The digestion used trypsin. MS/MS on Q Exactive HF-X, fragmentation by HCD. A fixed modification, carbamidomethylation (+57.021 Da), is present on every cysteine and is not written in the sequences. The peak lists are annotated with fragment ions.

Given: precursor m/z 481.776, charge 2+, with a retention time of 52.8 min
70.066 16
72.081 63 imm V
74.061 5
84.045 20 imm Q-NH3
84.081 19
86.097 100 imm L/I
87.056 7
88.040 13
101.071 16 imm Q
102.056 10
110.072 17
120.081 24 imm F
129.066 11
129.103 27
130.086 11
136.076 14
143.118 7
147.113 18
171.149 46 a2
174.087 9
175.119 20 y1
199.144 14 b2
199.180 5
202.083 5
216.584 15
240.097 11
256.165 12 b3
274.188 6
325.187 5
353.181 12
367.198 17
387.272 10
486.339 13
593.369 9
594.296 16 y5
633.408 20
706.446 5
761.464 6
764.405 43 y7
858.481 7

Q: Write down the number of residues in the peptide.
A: Length: 9 residues.

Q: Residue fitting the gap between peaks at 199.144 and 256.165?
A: With a residue mass of 57.021, glycine (G) matches the gap of 57.021.

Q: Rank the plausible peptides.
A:
- VVGLGSFQR	98%

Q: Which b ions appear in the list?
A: b2 and b3.

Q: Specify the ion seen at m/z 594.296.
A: The signal at m/z 594.296 is annotated y5: the last 5 residues (GSFQR), charge 1+.

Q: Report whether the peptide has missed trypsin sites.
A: No.

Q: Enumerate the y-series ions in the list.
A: y1, y5 and y7.